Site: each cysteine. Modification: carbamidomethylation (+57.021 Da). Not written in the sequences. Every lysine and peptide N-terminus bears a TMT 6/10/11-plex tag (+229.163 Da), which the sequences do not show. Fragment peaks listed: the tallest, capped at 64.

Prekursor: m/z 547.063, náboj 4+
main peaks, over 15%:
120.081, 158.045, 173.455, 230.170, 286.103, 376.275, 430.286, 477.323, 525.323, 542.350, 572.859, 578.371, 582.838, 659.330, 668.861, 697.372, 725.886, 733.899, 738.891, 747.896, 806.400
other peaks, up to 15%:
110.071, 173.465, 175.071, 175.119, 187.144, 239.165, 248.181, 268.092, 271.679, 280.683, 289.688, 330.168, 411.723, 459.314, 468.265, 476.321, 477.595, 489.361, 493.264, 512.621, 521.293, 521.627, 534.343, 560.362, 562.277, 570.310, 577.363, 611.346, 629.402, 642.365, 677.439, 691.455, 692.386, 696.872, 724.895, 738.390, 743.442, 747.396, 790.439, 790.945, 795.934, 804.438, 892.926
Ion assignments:
376.275: y1 +K
477.323: y2 +T
239.165: y2^2+
578.371: y3 +T
289.688: y3^2+
691.455: y4 +I
430.286: b2 +SL
692.386: b4 +FD
525.323: b5^2+ +K
582.838: b6^2+ +D
611.346: b7^2+ +G
668.861: b8^2+ +D
697.372: b9^2+ +G
747.896: b10^2+ +T
804.438: b11^2+ +I
459.314: y2-H2O
560.362: y3-H2O
280.683: y3-H2O^2+
738.891: b10-H2O^2+
120.081: immonium F
230.170: intact tag
Proposed peptide: SLFDKDGDGTITTK (99%)
Elemental formula: C88[13C]12H164N19[15N]3O31 | Matched intensity: 57% | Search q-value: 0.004

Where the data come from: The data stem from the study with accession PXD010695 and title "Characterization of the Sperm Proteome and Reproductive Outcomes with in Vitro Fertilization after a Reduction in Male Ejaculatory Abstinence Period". The material is from Homo sapiens. Sperm proteins digested with trypsin; label-free LC-MS/MS proteomics and analysis of lysine modifications (trimethyl, butyryl, propionyl, malonyl). Conditions of this sample: material: sperm from semen; clinical group: normal. Digestion enzyme: trypsin. Fragment spectra were generated by HCD and measured on Orbitrap Fusion.